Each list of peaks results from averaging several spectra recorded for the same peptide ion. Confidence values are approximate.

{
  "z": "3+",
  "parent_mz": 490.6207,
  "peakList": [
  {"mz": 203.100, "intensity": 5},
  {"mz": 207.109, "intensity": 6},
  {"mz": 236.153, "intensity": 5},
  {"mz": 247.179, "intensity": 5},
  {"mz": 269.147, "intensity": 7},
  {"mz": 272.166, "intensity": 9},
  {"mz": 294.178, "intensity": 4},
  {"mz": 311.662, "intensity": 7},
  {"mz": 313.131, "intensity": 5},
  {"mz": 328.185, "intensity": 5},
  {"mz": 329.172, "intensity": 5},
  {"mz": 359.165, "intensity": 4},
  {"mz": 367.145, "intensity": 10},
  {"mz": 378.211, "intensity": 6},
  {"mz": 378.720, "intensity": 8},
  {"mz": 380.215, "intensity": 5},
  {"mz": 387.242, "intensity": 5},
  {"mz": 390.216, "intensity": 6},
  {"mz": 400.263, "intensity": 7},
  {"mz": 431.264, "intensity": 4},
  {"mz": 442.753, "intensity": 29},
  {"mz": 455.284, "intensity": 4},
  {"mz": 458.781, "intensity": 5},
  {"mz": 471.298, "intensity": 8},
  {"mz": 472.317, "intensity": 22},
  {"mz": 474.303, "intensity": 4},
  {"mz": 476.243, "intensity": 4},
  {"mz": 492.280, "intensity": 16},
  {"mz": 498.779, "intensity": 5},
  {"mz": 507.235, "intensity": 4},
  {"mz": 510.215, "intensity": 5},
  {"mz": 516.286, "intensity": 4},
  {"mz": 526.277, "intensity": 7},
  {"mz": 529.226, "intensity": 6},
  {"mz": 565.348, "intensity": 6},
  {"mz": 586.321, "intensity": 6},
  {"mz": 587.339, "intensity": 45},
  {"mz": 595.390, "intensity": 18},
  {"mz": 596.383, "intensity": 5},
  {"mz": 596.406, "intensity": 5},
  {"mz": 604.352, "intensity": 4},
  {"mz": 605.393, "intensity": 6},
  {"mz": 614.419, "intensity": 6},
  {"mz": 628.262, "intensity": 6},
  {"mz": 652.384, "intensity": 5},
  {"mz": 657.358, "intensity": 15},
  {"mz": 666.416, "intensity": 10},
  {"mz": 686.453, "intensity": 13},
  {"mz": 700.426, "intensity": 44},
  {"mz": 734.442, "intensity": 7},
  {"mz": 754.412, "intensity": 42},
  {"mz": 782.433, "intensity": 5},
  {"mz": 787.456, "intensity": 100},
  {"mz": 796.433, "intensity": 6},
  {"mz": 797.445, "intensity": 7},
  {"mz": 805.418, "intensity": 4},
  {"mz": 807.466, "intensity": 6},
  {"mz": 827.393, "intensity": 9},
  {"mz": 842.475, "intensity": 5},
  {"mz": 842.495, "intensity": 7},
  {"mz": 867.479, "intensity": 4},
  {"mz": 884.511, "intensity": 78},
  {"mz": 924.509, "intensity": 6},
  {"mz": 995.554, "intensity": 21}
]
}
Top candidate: TLFIAGLPADAKPR
How sure: 99%
Molecular formula: C68H112N18O18
Share of listed intensity explained: 27%
Bonds covered: 9 of 13
Order not fixed by the main ion series: T1-I4, P13-R14
Labelled peaks:
y4(2+) 236.15
y2 272.17
y3 400.26
y4 471.30
y5 586.32
y6 657.36
y7 754.41
y8 867.48
b9 884.51
y9 924.51
y10 995.55

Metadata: Sample from Zea mays. Fragmented by CID.